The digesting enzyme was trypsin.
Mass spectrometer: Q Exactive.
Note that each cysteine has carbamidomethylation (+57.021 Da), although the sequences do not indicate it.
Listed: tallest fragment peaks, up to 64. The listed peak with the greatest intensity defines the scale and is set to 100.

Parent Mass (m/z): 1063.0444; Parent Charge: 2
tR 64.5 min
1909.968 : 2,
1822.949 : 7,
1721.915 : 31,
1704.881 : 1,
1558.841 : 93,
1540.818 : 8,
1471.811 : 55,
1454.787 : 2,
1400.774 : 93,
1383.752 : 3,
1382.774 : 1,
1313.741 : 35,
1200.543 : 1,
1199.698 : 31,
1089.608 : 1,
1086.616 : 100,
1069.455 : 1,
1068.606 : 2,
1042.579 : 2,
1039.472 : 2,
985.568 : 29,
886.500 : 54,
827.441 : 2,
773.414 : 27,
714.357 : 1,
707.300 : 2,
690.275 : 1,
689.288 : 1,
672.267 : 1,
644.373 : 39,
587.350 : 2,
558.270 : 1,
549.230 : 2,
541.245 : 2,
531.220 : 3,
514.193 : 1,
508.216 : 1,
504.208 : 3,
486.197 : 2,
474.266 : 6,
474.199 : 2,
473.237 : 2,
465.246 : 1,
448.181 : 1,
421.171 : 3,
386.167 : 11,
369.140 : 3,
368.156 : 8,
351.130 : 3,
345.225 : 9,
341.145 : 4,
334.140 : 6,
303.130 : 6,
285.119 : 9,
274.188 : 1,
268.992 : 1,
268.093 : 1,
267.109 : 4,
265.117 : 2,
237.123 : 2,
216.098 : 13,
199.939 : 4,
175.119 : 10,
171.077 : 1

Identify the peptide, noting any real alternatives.
TNSTYSASNITVLEGLEAVR
Estimated probability: 99%
Also possible: -

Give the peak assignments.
{"1086.616": "y10", "1400.774": "y13", "1558.841": "y15", "1471.811": "y14", "886.500": "y8", "644.373": "y6", "1313.741": "y12", "1199.698": "y11", "1721.915": "y16", "985.568": "y9", "773.414": "y7", "216.098": "b2", "386.167": "b4-H2O", "175.119": "y1", "285.119": "b3-H2O", "345.225": "y3", "1822.949": "y17", "474.266": "y4", "303.130": "b3", "1383.752": "y13-NH3", "265.117": "int(TY)", "1454.787": "y14-NH3", "1068.606": "y10-H2O", "1039.472": "b10", "549.230": "b5-H2O", "707.300": "b7-H2O", "587.350": "y5", "237.123": "int(TY-CO)", "274.188": "y2", "1704.881": "y16-NH3", "1382.774": "y13-H2O"}

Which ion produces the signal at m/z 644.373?
m/z 644.373 is due to y6, that is, the last 6 residues (GLEAVR), charge 1+.

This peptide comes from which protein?
DNA gyrase subunit B (gyrB, A0A0B7GWD5, Treponema phagedenis), residues 2 to 21.

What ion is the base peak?
The peak at m/z 1086.616 is the ion y10, which here means the last 10 residues (TVLEGLEAVR), charge 1+.

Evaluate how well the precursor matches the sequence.
The expected m/z is 1063.0422, making the error +2.1 ppm.